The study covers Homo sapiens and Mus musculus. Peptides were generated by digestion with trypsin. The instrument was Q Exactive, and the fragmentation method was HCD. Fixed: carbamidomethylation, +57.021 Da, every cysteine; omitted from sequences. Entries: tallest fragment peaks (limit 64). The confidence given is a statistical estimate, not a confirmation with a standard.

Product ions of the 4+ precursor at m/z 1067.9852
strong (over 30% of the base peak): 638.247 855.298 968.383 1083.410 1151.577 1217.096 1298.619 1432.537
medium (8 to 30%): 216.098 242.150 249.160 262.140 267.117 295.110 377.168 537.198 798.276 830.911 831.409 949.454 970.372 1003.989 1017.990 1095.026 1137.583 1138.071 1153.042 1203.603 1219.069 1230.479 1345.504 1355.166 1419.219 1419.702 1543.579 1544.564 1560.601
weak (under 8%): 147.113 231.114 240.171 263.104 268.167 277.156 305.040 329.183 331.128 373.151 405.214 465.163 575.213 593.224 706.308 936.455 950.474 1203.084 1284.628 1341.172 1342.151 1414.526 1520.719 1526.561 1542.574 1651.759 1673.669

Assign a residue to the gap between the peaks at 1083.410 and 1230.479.
The spacing comes out at 147.069. That corresponds to phenylalanine (F), residue mass 147.068.

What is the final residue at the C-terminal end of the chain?
Lysine, written K.

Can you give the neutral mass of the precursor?
It comes to 4267.912 Da, via (m/z − 1.00728) × 4.

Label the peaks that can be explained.
147.113,y1 +K
262.140,y2 +D
377.168,y3 +D
537.198,y4 +C
638.247,y5 +T
798.276,y6 +C
855.298,y7 +G
968.383,y8 +L
1083.410,y9 +D
1230.479,y10 +F
1345.504,y11 +D
1432.537,y12 +S
1560.601,y13 +Q
1673.669,y14 +L
216.098,b2 +TN
949.454,b8
830.911,b14^2
936.455,b16^2 +PN
1017.990,b17^2 +Y
1095.026,b19^2 +PG
1151.577,b20^2 +I
1217.096,b21^2 +M
1298.619,b22^2 +Y
1355.166,b23^2 +L
1414.526,y12-18
1542.574,y13-18
1543.579,y13-17
242.150,int. LQ
249.160,int. YL-28
263.104,int. DF
267.117,int. MY-28
268.167,int. PGI
277.156,int. YL
295.110,int. MY
329.183,int. LQS
331.128,int. QSD
405.214,int. YLQ
465.163,int. SDFD
831.409,b14^2 M+1

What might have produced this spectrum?
1) TNTFRPTMPEEVTRPNYPGIMYLQSDFDLGCTCDDK (confidence 0.99)

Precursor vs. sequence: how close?
Compared with the calculated m/z (1067.9813), the error amounts to +3.7 ppm.

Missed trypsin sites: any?
It has none.

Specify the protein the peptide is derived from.
Autotaxin (ENPP2, Q13822, Homo sapiens), residues 537 to 572.

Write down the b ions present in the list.
b2, b8, b14, b16, b17, b19, b20, b21, b22 and b23.